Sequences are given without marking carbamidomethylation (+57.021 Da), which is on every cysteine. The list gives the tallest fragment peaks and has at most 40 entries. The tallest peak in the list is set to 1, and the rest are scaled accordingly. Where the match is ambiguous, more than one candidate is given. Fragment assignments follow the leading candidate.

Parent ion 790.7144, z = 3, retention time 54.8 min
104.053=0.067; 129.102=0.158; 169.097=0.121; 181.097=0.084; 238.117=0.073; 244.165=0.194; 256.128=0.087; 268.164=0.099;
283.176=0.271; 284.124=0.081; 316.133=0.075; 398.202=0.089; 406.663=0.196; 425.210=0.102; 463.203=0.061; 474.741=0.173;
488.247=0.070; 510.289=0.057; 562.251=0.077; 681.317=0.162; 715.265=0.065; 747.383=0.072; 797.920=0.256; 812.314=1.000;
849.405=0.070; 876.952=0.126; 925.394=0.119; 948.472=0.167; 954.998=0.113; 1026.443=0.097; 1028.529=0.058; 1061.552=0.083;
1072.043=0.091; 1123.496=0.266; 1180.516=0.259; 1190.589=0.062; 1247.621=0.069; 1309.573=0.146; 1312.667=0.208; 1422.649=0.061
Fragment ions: 812.31 (y6); 283.18 (b3); 1123.50 (y9); 1180.52 (y10); 406.66 (y6^2); 474.74 (b10^2); 948.47 (b10); 681.32 (b7); 1309.57 (y11); 169.10 (int PA); 925.39 (y7); 425.21 (b9^2); 268.16 (int PAV); 1026.44 (y8); 398.20 (b4); 256.13 (int GPT); 1061.55 (b11); 284.12 (int PGE); 562.25 (y9^2); 238.12 (int GPT-18); 849.41 (b9); 1247.62 (b13); 715.27 (y5); 1190.59 (b12); 463.20 (y7^2); 1422.65 (y12); 510.29 (int PAVLE)
First choice: PGKDPGEPAVLEGPTLPCCYGR [99%]
Modified residues: only the fixed ones; Calculated mass: 2369.1144 Da; Error: +2.9 ppm; Share of listed intensity explained: 72%; Bond coverage: 12 of 21; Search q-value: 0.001; Order not shown by the fragments: P1-K3, P5-E7, P8-A9, C18-R22

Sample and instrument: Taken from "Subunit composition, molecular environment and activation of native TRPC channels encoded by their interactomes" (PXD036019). The study's record names Mus musculus and Rattus norvegicus. Recorded for this sample: material: brain plasma membrane-enriched fraction; genotype: TRPC1 knockout; treatment: affinity purification with anti-TRPC1 antibodies (1A+1B); extract: solubilised in ComplexioLyte CL-91. Proteolysis was carried out with trypsin.